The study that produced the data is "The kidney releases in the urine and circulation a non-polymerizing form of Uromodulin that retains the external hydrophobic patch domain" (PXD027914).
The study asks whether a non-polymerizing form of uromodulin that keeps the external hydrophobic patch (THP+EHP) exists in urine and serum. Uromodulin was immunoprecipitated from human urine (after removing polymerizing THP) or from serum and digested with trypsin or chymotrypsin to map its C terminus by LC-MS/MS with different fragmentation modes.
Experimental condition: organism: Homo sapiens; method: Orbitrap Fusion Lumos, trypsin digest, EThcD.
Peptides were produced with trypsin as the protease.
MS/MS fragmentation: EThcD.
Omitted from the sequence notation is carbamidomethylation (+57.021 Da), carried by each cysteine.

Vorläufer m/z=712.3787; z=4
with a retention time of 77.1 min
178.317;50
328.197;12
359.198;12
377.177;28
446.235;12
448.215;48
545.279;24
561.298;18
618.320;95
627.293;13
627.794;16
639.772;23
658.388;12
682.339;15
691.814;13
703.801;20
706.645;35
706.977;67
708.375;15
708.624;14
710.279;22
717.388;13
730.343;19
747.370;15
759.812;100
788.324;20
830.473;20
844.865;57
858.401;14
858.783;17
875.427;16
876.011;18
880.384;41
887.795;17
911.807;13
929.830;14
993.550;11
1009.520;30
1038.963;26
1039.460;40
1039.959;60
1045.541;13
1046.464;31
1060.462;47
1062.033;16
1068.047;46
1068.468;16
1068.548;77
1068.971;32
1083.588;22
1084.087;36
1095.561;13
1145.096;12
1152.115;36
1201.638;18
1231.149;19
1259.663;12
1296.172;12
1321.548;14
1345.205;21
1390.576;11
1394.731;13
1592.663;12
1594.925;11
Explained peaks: c5 (446.235) | z5 (545.279) | y5 (561.298) | z11++ (627.293) | z11++ 13C (627.794) | c7 (658.388) | z6 (682.339) | z12++ (691.814) | c9 (830.473) | c18++ (876.011) | z18++ (1009.520) | c21++ (1083.588) | c21++ 13C (1084.087) | z20++ (1095.561) | z21++ (1145.096) | c22++ (1152.115) | z22++ (1201.638) | c24++ (1231.149) | c26++ (1345.205) | c16 (1594.925)
Match: VASGNLVTARPIGVLEGVDYHHTGEVR
Match confidence: probable
Alternative assignments: n/a
Mods: none | Chemical formula: C124H200N38O39 | Theoretical neutral mass: 2845.4835 Da | Error: +0.8 ppm | Matched intensity: 23% | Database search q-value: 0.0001
Probably mixed in: LLDECVQDCNGDVGLASDR, 3+, precursor 712.65. Ions: y3 (377.177) | y4 (448.215) | y6 (618.320) | y7 (717.388) | b6 (730.343) | b7 (858.401)